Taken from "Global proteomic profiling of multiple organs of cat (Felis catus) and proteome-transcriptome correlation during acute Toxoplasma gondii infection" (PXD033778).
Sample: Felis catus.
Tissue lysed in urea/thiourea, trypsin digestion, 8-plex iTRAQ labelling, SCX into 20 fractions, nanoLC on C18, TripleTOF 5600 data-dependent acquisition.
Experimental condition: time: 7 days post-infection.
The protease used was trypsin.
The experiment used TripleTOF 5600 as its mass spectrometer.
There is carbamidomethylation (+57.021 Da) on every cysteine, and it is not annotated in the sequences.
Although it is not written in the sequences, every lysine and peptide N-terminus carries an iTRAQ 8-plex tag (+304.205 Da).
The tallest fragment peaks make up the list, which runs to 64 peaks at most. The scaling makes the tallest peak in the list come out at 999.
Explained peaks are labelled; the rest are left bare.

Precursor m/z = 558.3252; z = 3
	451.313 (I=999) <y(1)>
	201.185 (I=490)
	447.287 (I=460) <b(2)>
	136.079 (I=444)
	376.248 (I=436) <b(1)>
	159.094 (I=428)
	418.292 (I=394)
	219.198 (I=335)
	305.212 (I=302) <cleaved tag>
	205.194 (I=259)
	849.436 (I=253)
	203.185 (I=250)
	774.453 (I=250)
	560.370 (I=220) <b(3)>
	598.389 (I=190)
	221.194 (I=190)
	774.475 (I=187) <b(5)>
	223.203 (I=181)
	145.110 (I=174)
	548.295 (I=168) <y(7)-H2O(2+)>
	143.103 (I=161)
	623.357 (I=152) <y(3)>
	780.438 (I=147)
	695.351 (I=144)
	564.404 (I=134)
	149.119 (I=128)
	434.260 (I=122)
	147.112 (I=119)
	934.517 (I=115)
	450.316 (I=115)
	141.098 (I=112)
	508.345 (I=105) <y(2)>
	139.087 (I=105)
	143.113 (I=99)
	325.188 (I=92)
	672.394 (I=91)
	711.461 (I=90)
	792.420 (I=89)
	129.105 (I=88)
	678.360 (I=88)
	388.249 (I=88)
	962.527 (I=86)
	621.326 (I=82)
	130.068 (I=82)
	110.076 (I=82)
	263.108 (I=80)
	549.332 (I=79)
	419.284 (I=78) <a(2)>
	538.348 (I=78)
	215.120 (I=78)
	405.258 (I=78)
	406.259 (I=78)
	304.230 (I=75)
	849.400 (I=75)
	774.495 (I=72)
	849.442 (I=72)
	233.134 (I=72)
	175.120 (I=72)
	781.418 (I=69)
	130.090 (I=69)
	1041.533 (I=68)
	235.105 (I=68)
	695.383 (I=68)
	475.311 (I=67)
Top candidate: AALVDYLDGK [confident, 99%]
Calculated mass: 1671.9657 Da | Mass error: -7.1 ppm | Protein: Tetratricopeptide repeat domain 37 (TTC37, A0ABI7WRS7) | Protein positions: 682-691